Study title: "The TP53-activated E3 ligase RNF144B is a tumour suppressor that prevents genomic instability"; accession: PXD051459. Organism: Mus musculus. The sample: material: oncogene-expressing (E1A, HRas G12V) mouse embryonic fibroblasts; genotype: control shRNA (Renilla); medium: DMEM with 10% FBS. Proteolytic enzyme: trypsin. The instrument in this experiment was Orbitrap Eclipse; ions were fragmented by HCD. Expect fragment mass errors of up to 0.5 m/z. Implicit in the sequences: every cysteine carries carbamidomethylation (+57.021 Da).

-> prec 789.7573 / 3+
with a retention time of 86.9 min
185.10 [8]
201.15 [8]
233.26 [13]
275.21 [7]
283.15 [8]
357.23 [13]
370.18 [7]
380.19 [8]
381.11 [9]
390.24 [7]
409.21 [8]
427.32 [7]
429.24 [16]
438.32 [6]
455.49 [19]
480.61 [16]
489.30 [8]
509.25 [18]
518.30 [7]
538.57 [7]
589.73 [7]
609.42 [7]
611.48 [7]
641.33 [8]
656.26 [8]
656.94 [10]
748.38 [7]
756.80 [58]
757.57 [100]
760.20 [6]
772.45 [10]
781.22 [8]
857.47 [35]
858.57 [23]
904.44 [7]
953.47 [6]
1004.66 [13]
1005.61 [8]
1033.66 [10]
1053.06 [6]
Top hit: ALAQAVSLTPPGQEFPTAVVDAGK (good)
Chemical formula: C106H171N27O34
Calculated mass: 2366.2482 Da
Precursor error: +0.8 ppm
Explained intensity: 38%
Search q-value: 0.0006
Protein: DNA ligase (Lig1, Q3U4X8)
Protein's organism: Mus musculus
Neutral mass: 2366.250 Da
Peptide ends: one end was not made by the enzyme
Residues whose order the peaks leave open: A1-L2, A3-T9, P10-E14, T17-V19, A22-K24
What each peak is:
mz,ion
185.10,b(2)+
275.21,y(3)+
381.11,y(8)++
390.24,y(4)+
427.32,a(5)+
429.24,y(9)++
438.32,b(5)-NH3+
489.30,y(5)+
756.80,y(15)++
857.47,y(9)+
858.57,y(9)+ isotope
1004.66,y(10)+
1005.61,y(10)+ isotope